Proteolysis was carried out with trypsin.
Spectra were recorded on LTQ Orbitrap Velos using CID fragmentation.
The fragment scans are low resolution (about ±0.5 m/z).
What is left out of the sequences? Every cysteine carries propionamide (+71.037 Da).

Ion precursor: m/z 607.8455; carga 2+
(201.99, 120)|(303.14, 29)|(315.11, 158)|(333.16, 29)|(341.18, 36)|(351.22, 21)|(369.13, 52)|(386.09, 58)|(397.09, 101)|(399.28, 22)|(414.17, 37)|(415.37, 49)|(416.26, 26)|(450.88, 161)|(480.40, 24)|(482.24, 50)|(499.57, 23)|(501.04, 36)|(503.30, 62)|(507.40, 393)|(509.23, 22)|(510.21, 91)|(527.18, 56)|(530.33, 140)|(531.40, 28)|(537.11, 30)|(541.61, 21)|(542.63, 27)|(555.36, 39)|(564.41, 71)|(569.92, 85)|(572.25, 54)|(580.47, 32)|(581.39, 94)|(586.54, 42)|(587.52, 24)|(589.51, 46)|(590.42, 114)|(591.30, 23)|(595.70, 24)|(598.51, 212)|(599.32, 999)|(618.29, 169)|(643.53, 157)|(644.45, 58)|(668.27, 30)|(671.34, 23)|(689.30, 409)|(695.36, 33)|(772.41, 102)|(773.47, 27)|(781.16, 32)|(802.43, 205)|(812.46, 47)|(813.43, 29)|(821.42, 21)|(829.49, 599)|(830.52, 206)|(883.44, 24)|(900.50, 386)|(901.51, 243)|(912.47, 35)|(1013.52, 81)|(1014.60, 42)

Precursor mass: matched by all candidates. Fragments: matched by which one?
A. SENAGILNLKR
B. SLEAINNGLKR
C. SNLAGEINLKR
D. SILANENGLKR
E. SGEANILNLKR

(C)

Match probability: 99%
Fragment assignments:
y2	303.14
y3	416.26
y4	530.33
y5	643.53
y6	772.41
y7	829.49
y8	900.50
y8(2+)	450.88
y9	1013.52
y9(2+)	507.40
y10(2+)	564.41
b2	201.99
b3	315.11
b4	386.09
b6	572.25
b9	912.47
y3-NH3	399.28
y7-NH3	812.46
y8-NH3	883.44
b4-NH3	369.13
b7-NH3	668.27
y4 isotope	531.40
y5 isotope	644.45
y6 isotope	773.47
y7-NH3 isotope	813.43
y7 isotope	830.52
y8 isotope	901.51
y9 isotope	1014.60